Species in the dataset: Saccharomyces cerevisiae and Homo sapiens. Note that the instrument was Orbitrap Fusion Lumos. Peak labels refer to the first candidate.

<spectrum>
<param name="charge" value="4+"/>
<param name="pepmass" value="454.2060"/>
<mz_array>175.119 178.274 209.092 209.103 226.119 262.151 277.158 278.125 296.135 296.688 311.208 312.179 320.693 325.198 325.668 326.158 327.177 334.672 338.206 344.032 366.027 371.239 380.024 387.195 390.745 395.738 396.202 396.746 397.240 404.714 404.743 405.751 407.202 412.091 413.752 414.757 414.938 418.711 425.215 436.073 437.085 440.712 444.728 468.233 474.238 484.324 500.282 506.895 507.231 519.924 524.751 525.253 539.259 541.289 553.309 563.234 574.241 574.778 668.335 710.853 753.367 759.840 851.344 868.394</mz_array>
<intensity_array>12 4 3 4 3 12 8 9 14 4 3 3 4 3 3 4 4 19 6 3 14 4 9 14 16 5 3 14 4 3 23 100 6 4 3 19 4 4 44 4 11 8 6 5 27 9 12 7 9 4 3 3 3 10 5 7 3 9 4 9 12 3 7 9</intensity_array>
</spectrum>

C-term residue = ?
It is arginine (R).

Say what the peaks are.
175.119 -> y_1, 262.151 -> y_2, 425.215 -> y_3, 553.309 -> y_4, 277.158 -> y_4++, 668.335 -> y_5, 334.672 -> y_5++, 440.712 -> y_7++, 759.840 -> y_12++, 506.895 -> y_12+++, 296.135 -> b_3, 407.202 -> y_3-H2O, 325.668 -> y_5-H2O++, 326.158 -> y_5-NH3++, 710.853 -> y_12-H3PO4++, 278.125 -> b_3-H2O, 418.711 -> b_8-H3PO4++, 524.751 -> b_10-H3PO4++, 325.198 -> internal PAR, 507.231 -> y_12+++ M+1, 525.253 -> b_10-H3PO4++ M+1

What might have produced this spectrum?
SAHPARFS[Phospho]PDDKYSR
Est. probability: 99%

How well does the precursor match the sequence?
We calculate m/z 454.2059, so the error is +0.2 ppm.

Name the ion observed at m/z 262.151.
m/z 262.151: y_2, the last 2 residues (SR), charge 1+.

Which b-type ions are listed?
b3.

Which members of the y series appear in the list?
y1, y2, y3, y4, y5, y7 and y12.